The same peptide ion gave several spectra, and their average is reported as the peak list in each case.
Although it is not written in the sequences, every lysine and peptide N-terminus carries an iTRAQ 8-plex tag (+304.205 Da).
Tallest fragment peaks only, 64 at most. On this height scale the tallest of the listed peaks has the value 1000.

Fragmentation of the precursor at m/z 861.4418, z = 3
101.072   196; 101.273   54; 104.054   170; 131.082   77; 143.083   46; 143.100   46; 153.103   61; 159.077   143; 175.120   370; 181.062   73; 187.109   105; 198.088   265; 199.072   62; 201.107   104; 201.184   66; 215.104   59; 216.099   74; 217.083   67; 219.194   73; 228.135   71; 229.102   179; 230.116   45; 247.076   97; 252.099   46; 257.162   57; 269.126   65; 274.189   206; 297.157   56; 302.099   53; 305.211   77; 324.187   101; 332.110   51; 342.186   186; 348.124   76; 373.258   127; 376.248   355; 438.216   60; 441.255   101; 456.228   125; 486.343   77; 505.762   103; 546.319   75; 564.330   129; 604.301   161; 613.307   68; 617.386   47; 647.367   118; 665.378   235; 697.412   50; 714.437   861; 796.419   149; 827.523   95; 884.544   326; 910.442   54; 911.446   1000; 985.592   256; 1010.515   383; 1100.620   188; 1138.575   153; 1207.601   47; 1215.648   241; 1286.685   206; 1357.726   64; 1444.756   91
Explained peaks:
  911.446 b6
  714.437 y6
  1010.515 b7
  175.120 y1
  376.248 b1
  884.544 y8
  198.088 internal QS-H2O
  985.592 y9
  1215.648 y11
  665.378 b4
  1286.685 y12
  274.189 y2
  101.072 immonium Q
  1100.620 y10
  342.186 internal LPM
  229.102 internal PM
  104.054 immonium M
  1138.575 b8
  796.419 b5
  159.077 internal SA
  564.330 b3
  373.258 y3
  647.367 b4-H2O
  187.109 internal DV-CO
  201.107 internal PM-CO
  441.255 internal PMLV
  247.076 internal MD
  827.523 y7
  1444.756 y14
  131.082 internal SA-CO
  486.343 y4
  305.211 cleaved tag
  348.124 internal TMD
  546.319 b3-H2O
  216.099 internal QS
  228.135 internal VQ
  217.083 internal DT
  1357.726 y13
  199.072 internal DT-H2O
  215.104 internal DV
  257.162 y2-NH3
  302.099 internal ADD
  332.110 internal DDT
  697.412 y6-NH3
  617.386 y5
  1207.601 b9-H2O
  143.083 internal AA
  230.116 internal SAA
Likeliest peptide: ASTTMDVQSAADDTGLPMLVVR
Match confidence: 99%
Other possibilities: none
Chemical formula: C101[13C]7H184N29[15N]O38S2
Bonds covered: 20 of 21
Protein: Outer membrane protein assembly factor BamC (bamC, P0A903)
Stretches of unproven order: S2-T3

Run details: The sample was taken from Escherichia coli. Precursors were fragmented using HCD.